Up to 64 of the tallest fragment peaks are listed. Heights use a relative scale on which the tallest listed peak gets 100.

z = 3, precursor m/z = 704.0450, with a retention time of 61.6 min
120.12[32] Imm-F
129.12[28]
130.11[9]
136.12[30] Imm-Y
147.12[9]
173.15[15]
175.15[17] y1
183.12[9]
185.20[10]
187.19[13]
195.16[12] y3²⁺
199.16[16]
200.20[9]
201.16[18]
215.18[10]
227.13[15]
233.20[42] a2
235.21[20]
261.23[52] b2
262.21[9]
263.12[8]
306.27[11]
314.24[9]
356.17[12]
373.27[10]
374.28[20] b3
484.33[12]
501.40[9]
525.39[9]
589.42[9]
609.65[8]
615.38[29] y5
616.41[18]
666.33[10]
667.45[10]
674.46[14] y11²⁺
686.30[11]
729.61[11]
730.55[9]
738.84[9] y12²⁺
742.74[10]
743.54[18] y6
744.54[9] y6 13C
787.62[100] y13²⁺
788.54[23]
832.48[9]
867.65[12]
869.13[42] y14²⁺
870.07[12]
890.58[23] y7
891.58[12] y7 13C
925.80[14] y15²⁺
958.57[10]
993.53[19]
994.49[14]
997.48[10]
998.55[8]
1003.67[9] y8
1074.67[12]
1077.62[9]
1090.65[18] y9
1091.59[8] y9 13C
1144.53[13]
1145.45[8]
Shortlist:
1. IFLYPEEQSIFKPETLR (confident, 99%)
Modifications: none
Chemical formula: C100H152N22O28
Calculated monoisotopic mass: 2109.1146 Da
Precursor mass error: -0.7 ppm
Matched intensity: 49%
Cleavages seen: 12 of 16
Source protein: Beta-lactamase-related domain-containing protein (A0A913XLW9)
Protein's organism: Exaiptasia diaphana
Neutral mass: 2109.113 Da

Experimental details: Taxonomy: Exaiptasia diaphana. Experimental condition: material: host tissue fraction (symbionts removed). Digestion of the proteins employed trypsin. The measurements used Orbitrap Fusion Lumos as the mass spectrometer and HCD for fragmentation. Fragment m/z values are accurate only to about 0.5.